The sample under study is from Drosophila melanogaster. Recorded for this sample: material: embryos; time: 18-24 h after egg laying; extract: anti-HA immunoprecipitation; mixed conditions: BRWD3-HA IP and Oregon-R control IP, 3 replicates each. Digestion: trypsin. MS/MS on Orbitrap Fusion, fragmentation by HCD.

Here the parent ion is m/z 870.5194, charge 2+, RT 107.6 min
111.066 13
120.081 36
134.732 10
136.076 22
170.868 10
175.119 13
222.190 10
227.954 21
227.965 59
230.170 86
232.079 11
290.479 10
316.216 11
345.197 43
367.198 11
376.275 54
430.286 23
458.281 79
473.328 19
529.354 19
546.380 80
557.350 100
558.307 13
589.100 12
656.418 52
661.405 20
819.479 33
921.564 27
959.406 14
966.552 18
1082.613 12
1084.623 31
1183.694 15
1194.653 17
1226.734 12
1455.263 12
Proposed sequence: (+229.16)-DLVVYFLDGLK(+229.16)
Est. probability: 99%
Next best: none
PTMs: a TMT 6/10/11-plex tag on the N-terminus and a TMT 6/10/11-plex tag on K11
Formula: C78[13C]8H136N14[15N]2O21
Precursor mass error: -1.9 ppm
Matched intensity: 74%
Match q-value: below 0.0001
Protein match: Myosin-VIIa (ck, Q9V3Z6)
Residues: 1547-1557
Species: Drosophila melanogaster
Measured neutral mass: 1739.024 Da
Ion assignments: {"F immonium": 120.081, "Y immonium": 136.076, "intact tag": 230.170, "b1": 345.197, "y1": 376.275, "a2": 430.286, "b2": 458.281, "a3": 529.354, "y3": 546.380, "b3": 557.350, "b4": 656.418, "y4": 661.405, "b5": 819.479, "y6": 921.564, "b6": 966.552, "y7": 1084.623, "y8": 1183.694, "b8": 1194.653}